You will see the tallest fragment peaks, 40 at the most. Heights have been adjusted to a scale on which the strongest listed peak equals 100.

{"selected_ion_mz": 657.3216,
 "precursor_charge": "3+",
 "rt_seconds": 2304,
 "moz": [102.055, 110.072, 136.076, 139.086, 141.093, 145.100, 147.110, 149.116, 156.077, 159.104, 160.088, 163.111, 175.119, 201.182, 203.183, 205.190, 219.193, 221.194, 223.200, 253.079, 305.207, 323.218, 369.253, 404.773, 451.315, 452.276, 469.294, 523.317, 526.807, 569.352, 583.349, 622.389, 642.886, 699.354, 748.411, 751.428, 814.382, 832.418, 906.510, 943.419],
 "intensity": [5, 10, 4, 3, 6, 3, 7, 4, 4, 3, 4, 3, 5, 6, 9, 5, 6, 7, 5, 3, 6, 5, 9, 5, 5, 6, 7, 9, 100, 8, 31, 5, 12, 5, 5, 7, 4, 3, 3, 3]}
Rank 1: [iTRAQ8plex]-FAVEFEEN[Deamidated]GQTHTR, 98%
Precursor mass error: -2.8 ppm; Share of listed intensity explained: 18%; Bond coverage: 8 of 13; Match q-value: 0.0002; Source protein: Platelet-derived growth factor (PDGF) family profile domain-containing protein (C7M84_008441, A0A423T9J1); Location: 286-299; Precursor neutral mass: 1968.943 Da
Explained peaks:
102.055 Imm-E
110.072 Imm-H
175.119 y1
452.276 b1
523.317 b2
622.389 b3
699.354 y6
751.428 b4
814.382 y7
943.419 y8

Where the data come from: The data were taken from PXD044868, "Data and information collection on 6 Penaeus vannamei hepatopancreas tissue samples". In terms of species, the sample is from Penaeus vannamei. Recorded for this sample: material: hepatopancreas; treatment: white spot syndrome virus infection; time: 12 h post infection. The digesting enzyme was trypsin. Instrument: Q Exactive HF.